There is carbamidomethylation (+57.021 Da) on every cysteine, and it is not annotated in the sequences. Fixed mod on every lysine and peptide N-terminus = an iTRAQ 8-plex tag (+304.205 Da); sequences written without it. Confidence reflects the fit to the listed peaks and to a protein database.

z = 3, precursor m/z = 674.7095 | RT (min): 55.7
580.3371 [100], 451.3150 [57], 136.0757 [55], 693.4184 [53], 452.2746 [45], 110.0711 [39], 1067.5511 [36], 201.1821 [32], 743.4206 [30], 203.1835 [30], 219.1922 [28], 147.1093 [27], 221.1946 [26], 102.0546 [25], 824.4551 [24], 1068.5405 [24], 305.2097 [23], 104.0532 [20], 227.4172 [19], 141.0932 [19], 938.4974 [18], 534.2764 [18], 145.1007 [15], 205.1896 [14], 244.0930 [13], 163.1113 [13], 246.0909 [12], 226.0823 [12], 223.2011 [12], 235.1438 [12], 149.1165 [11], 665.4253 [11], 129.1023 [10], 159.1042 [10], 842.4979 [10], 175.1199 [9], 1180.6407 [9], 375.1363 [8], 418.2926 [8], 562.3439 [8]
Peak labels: 451.3150: y1+, 743.4206: y3+, 842.4979: y4+, 452.2746: b1+, 580.3371: b2+, 693.4184: b3+, 824.4551: b4+, 938.4974: b5+, 1067.5511: b6+, 1180.6407: b7+, 562.3439: y2-H2O+, 665.4253: a3+, 226.0823: internal NE-H2O, 244.0930: internal NE, 246.0909: internal MN, 102.0546: imm. E, 104.0532: imm. M, 136.0757: imm. Y, 305.2097: whole tag
Peptide candidates:
1. FQIMNEIVYEK (prob. 99%)
Modifications: only the fixed ones
Formula: C79[13C]14H148N20[15N]2O25S
Theoretical neutral mass: 2021.1117 Da
Mass error: -2.5 ppm
Share of listed intensity explained: 59%
Bonds covered: 9 of 10
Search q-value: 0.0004
Organism: Capra hircus
Precursor neutral mass: 2021.107 Da
Order not fixed by the main ion series: Y9-E10

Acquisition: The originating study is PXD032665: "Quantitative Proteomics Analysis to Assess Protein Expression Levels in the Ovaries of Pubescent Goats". The analysed material came from Capra hircus. Sample details: strain: Anhui white goat; material: ovary; itraq mix: prepubertal and pubertal ovaries. Cleaved with trypsin. The instrument was Q Exactive HF.